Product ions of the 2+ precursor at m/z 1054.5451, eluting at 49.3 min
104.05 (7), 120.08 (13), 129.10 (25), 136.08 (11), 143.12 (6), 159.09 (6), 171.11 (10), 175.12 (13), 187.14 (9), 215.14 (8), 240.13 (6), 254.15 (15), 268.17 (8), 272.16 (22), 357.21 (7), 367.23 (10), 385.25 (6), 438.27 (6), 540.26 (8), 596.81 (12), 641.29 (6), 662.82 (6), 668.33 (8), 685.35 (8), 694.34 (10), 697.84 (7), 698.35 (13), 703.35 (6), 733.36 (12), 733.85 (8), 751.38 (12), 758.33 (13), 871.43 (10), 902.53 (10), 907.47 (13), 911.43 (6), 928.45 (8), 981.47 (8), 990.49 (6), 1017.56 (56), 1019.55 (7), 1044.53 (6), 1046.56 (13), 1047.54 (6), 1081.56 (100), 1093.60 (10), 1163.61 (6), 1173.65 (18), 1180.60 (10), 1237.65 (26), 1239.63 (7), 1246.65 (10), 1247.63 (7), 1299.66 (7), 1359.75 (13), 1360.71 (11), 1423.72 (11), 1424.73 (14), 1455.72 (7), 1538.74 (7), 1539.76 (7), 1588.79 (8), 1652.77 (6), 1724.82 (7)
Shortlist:
1. VATIANDWGVPLLAM(+15.99)MYAR - 95%
Modified residues: oxidation on M15
Elemental formula: C95H150N24O26S2
Calculated mass: 2107.0595 Da
Precursor mass error: +7.7 ppm
Backbone bonds with an ion: 13 of 18
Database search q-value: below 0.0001
Protein: 2-amino-3,7-dideoxy-D-threo-hept-6-ulosonate synthase (DVU_0460, Q72EV8)
Location: 130-148
Protein's organism: Nitratidesulfovibrio vulgaris
Observed mass: 2107.076 Da
Peak labels:
104.05 7 M immonium
120.08 13 unknown
129.10 25 unknown
136.08 11 Y immonium
143.12 6 a2
159.09 6 W immonium
171.11 10 b2
175.12 13 y1
187.14 9 int. TI-CO
215.14 8 int. TI
240.13 6 unknown
254.15 15 b3-H2O
268.17 8 unknown
272.16 22 b3
357.21 7 unknown
367.23 10 b4-H2O
385.25 6 b4
438.27 6 b5-H2O
540.26 8 y4
596.81 12 unknown
641.29 6 unknown
662.82 6 unknown
668.33 8 b7-NH3
685.35 8 b7
694.34 10 unknown
697.84 7 unknown
698.35 13 unknown
703.35 6 unknown
733.36 12 unknown
733.85 8 unknown
751.38 12 unknown
758.33 13 y6
871.43 10 b8
902.53 10 unknown
907.47 13 unknown
911.43 6 b9-NH3
928.45 8 b9
981.47 8 unknown
990.49 6 unknown
1017.56 56 unknown
1019.55 7 unknown
1044.53 6 unknown
1046.56 13 unknown
1047.54 6 unknown
1081.56 100 y9
1093.60 10 unknown
1163.61 6 y10-NH3
1173.65 18 unknown
1180.60 10 y10
1237.65 26 b12
1239.63 7 unknown
1246.65 10 unknown
1247.63 7 unknown
1299.66 7 unknown
1359.75 13 unknown
1360.71 11 unknown
1423.72 11 y12
1424.73 14 y12 13C
1455.72 7 unknown
1538.74 7 y13
1539.76 7 unknown
1588.79 8 y14-CH4SO
1652.77 6 y14
1724.82 7 unknown

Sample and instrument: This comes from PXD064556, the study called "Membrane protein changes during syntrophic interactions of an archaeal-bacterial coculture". Organisms in this study: Nitratidesulfovibrio vulgaris str. Hildenborough and Methanococcus maripaludis S2. Sample conditions: material: whole cells; medium: CCMA medium, anaerobic, 37 °C; time: stationary phase. Digestion enzyme: trypsin. Instrument: Orbitrap Exploris 480; fragmentation: HCD.